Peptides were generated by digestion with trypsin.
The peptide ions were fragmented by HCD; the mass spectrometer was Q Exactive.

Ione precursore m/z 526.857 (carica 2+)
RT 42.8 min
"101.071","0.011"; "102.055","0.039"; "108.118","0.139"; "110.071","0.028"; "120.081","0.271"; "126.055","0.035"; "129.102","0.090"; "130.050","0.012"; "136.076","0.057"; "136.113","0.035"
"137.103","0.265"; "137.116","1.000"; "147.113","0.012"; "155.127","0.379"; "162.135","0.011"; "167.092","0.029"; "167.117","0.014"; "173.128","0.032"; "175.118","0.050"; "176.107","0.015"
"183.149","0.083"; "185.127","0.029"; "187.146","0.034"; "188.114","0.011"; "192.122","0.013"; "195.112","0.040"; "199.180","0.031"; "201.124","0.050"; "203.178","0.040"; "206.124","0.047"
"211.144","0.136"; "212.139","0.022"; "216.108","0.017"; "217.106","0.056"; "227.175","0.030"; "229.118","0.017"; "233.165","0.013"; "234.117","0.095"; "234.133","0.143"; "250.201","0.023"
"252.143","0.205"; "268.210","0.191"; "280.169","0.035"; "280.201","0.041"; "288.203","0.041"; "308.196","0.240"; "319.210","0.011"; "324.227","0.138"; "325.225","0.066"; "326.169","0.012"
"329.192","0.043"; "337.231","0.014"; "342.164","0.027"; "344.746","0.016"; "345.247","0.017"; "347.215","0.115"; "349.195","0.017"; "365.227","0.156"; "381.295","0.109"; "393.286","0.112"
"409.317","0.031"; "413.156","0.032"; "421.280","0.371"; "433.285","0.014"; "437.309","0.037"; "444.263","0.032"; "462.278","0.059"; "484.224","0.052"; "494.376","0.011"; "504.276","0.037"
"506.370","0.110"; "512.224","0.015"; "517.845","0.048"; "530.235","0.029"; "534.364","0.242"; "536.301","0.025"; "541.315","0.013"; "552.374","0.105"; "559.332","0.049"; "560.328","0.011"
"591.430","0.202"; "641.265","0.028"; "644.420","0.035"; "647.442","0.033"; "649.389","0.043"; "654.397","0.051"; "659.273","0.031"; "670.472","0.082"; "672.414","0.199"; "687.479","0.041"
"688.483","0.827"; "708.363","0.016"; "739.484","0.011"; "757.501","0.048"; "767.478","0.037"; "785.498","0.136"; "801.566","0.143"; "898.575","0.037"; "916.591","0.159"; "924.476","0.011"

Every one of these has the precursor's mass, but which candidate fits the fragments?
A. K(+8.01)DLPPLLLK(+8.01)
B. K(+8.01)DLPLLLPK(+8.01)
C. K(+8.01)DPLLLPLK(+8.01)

K(+8.01)DLPPLLLK(+8.01), candidate A.

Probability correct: 99%
Peak assignments: 155.127 is y1; 268.210 is y2; 381.295 is y3; 494.376 is y4; 591.430 is y5; 688.483 is y6; 344.746 is y6^2; 801.566 is y7; 916.591 is y8; 252.143 is b2; 365.227 is b3; 462.278 is b4; 559.332 is b5; 280.169 is b5^2; 672.414 is b6; 785.498 is b7; 898.575 is b8; 137.116 is y1-18; 250.201 is y2-18; 234.133 is b2-18; 347.215 is b3-18; 541.315 is b5-18; 337.231 is a3; 644.420 is a6; 757.501 is a7; 517.845 is parent-18^2; 308.196 is int LPP; 324.227 is int PLL; 326.169 is int DLP; 421.280 is int LPPL; 437.309 is int PLLL; 534.364 is int PPLLL